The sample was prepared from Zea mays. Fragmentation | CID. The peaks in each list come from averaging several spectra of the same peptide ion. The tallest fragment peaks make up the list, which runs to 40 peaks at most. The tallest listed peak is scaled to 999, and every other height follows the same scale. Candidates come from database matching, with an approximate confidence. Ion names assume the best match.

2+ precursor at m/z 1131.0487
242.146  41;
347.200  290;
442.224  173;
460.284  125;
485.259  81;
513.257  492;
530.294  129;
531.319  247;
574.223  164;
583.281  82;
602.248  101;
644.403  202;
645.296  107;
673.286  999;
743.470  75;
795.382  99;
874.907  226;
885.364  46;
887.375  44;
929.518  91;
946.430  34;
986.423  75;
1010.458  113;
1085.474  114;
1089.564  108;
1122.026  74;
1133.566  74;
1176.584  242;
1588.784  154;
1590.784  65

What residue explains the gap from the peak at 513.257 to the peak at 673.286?
Delta = 160.029; match: cysteine (C) with carbamidomethylation (residue mass 160.031).

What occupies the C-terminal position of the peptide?
Arginine (R)

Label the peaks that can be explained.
[(347.20, "y3 +ATR"), (460.28, "y4 +L"), (531.32, "y5 +A"), (644.40, "y6 +L"), (743.47, "y7 +V"), (929.52, "y9 +AD"), (1089.56, "y10 +C(cam)"), (1176.58, "y11 +S"), (1588.78, "y15"), (874.91, "y16^2 +C(cam)"), (1010.46, "y19^2 +EAA"), (242.15, "b3 +AAV"), (442.22, "b5 +EA"), (513.26, "b6 +A"), (673.29, "b7 +C(cam)"), (885.36, "b9 +PD"), (986.42, "b10 +T"), (1085.47, "b11 +V"), (485.26, "a6"), (645.30, "a7"), (1122.03, "prec-18^2")]

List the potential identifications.
AAVEAAC(cam)PDTVSC(cam)ADVLALATR - near certain, 99%

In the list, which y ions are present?
y3, y4, y5, y6, y7, y9, y10, y11, y15, y16 and y19.

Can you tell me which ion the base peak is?
That's b7 at m/z 673.286, in other words the first 7 residues (AAVEAAC), charge 1+.